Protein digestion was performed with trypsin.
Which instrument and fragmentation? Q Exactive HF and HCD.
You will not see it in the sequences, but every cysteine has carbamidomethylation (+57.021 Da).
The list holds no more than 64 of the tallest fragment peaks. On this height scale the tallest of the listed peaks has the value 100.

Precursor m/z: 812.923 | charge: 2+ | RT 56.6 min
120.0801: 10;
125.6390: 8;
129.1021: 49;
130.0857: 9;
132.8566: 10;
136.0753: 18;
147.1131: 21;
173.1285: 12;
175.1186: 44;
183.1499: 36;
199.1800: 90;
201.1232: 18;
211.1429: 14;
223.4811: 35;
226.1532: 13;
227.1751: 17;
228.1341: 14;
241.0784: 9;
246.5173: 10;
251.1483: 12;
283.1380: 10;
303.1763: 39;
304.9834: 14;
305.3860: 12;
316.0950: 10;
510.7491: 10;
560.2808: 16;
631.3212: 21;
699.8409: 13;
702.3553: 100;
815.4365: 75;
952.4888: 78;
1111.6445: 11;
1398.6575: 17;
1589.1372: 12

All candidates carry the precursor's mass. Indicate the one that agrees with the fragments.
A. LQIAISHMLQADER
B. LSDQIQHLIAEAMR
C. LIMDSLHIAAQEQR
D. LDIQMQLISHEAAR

C, LIMDSLHIAAQEQR.

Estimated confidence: 99%
Annotation: int(SL-CO) = 173.1285 | y1 = 175.1186 | a2 = 199.1800 | int(SL) = 201.1232 | b2 = 227.1751 | int(LH) = 251.1483 | y2 = 303.1763 | b5 = 560.2808 | y5 = 631.3212 | y12²⁺ = 699.8409 | y6 = 702.3553 | y7 = 815.4365 | y8 = 952.4888 | y12 = 1398.6575